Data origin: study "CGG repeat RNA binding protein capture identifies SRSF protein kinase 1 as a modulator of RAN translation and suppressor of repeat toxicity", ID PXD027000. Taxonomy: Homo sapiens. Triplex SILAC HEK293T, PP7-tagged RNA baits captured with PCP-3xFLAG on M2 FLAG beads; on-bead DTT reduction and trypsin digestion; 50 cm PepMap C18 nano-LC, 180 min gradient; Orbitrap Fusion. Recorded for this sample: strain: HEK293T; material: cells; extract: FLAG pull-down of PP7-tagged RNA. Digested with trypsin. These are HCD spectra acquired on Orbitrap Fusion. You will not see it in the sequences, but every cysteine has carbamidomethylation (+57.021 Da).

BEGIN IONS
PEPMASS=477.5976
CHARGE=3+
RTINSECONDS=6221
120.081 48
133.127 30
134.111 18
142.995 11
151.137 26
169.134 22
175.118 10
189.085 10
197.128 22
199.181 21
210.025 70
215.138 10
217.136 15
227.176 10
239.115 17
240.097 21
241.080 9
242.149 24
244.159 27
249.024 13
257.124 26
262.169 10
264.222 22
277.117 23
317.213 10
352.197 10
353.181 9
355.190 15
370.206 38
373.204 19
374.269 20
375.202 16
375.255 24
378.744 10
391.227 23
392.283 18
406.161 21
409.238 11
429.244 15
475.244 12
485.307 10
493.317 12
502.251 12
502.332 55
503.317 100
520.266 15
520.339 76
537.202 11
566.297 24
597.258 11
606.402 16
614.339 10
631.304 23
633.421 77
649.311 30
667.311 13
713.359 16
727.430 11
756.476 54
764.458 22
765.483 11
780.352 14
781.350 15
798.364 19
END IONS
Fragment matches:
120.08: immonium F
133.13: y1-H2O
134.11: y1-NH3
151.14: y1
242.15: internal-IQ
244.16: b2-H2O
257.12: internal-QQ
262.17: b2
264.22: y2
277.12: internal-FE
317.21: y5^2+
370.21: internal-IQQ
374.27: y3-H2O
375.26: y3-NH3
391.23: b3-H2O
392.28: y3
406.16: internal-FEE
409.24: b3
503.32: y4-NH3
520.27: b8^2+
520.34: y4
537.20: internal-FEEM
633.42: y5
649.31: b5-H2O
667.31: b5
764.46: y6
780.35: b6-H2O
781.35: b6-NH3
798.36: b6
Putative IDs:
1) EK(+4)FEEMIQQIK(+4) - near certain, 99%
Calculated monoisotopic mass: 1429.7727 Da
Intensity explained: 56%
Cleavages seen: 8 of 10
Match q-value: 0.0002
Protein's organism: Homo sapiens